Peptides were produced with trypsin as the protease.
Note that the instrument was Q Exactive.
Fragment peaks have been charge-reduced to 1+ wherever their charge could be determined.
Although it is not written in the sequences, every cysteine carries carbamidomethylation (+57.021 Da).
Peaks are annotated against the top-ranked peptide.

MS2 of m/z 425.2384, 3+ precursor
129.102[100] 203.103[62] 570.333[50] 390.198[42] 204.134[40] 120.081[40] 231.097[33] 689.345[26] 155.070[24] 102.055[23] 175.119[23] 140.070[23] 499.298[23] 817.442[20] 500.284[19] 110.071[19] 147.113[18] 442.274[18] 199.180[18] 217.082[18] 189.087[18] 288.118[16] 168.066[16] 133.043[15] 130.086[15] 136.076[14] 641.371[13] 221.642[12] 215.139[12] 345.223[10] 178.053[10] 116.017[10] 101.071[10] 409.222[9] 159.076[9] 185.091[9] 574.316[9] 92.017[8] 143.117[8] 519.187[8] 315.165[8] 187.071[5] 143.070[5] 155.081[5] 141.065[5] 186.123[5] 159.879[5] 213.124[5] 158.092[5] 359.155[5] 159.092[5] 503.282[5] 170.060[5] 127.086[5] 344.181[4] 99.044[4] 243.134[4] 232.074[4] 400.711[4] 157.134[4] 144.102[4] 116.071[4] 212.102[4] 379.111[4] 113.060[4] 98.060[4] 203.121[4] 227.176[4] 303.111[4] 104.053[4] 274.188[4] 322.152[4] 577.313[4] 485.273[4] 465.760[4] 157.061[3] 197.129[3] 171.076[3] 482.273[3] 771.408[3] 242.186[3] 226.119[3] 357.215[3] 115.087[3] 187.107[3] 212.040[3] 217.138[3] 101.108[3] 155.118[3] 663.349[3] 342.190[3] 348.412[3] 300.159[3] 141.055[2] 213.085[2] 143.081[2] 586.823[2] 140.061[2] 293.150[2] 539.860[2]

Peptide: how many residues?
Number of residues: 12.

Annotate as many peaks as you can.
147.113 -> y1 | 204.134 -> y2 | 390.198 -> y4 | 503.282 -> y5 | 574.316 -> y6 | 689.345 -> y7 | 817.442 -> y8 | 409.222 -> y8²⁺ | 465.760 -> y9²⁺ | 586.823 -> y11²⁺ | 231.097 -> b2 | 344.181 -> b3 | 129.102 -> y1-H2O | 130.086 -> y1-NH3 | 186.123 -> y2-H2O | 187.107 -> y2-NH3 | 315.165 -> y3-H2O | 485.273 -> y5-H2O | 400.711 -> y8-NH3²⁺ | 213.085 -> b2-H2O | 203.103 -> a2 | 357.215 -> int(LKD) | 101.108 -> imm(K) | 102.055 -> imm(E)

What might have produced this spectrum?
TELLKDAIGEGK 0.99